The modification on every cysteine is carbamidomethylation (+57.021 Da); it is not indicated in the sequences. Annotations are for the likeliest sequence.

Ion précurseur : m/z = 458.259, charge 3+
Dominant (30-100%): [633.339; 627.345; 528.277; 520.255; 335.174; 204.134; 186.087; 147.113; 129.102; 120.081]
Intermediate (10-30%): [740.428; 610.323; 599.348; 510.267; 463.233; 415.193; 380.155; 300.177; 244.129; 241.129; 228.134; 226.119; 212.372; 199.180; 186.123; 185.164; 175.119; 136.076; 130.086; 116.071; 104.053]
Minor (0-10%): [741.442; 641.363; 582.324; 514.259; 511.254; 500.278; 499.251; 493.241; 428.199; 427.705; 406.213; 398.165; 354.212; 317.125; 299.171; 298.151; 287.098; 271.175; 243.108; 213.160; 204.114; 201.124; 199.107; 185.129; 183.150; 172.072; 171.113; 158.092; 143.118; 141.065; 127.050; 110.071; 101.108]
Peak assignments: 520.255 -> y(6); 129.102 -> y(1)-H2O; 204.134 -> y(2); 627.345 -> b(6); 528.277 -> b(5); 335.174 -> y(3); 147.113 -> y(1); 633.339 -> y(7); 186.087 -> int GGA; 510.267 -> b(5)-H2O; 104.053 -> imm. M; 463.233 -> y(5); 186.123 -> y(2)-H2O; 740.428 -> b(7); 130.086 -> y(1)-NH3; 228.134 -> int LGG; 599.348 -> a(6); 244.129 -> int DK; 610.323 -> b(6)-NH3; 415.193 -> b(4); 185.164 -> int LV-CO; 143.118 -> int LG-CO; 213.160 -> int LV; 172.072 -> b(2); 171.113 -> int LG; 299.171 -> int LGGA; 406.213 -> y(4); 511.254 -> b(5)-NH3; 398.165 -> b(4)-NH3; 287.098 -> b(3); 500.278 -> a(5); 101.108 -> imm. K
Proposed peptide: GNDKLVILGGAMGK - 0.99
Mods: none
Elemental formula: C59H105N17O18S
Calculated mass: 1371.7544 Da
Share of listed intensity explained: 74%
Cleavages seen: 12 of 13
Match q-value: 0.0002
From protein: Large ribosomal subunit protein uL10 (rplJ, A0A1I7NCZ9)
Residues: 99-112
Neutral mass: 1371.755 Da

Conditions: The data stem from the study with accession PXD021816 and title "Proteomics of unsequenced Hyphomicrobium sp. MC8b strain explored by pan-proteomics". The sample material stems from Hyphomicrobium sp. MC8b. Cell pellets lysed in LDS buffer with bead beating; short SDS-PAGE, single gel band in-gel trypsin digestion; nanoLC C18 90-min gradient on Q Exactive HF, Top20 data-dependent HCD, label-free quantification. Sample conditions: strain: MC8b; material: cells; medium: mineral minimal medium; time: exponential phase; genome: PRJEB40967. Protein cleavage by trypsin. For these measurements the instrument was Q Exactive HF.